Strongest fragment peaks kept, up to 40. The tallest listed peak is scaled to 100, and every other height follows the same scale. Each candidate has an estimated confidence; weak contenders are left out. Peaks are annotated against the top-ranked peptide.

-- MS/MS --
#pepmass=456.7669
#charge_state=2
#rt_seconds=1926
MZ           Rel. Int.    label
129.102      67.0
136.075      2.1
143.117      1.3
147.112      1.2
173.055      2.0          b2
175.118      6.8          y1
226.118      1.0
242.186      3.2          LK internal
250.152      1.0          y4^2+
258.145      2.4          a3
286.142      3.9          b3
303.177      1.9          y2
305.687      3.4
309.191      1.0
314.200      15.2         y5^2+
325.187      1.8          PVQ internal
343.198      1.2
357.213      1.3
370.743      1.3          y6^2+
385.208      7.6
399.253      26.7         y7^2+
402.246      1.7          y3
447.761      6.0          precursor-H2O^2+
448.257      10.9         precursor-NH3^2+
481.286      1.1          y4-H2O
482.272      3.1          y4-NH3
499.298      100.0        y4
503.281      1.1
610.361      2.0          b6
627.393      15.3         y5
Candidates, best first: {"DGLKPVQR": "near certain"}
Molecular formula: C39H69N13O12 | Intensity explained: 70% | Bonds covered: 7 of 7

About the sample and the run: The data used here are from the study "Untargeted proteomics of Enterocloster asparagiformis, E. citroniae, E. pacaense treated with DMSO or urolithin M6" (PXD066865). Sample details: material: cell lysate; treatment: vehicle (DMSO); time: 4 h. The protein sample was treated with trypsin for digestion. Analysis was carried out on Orbitrap Fusion.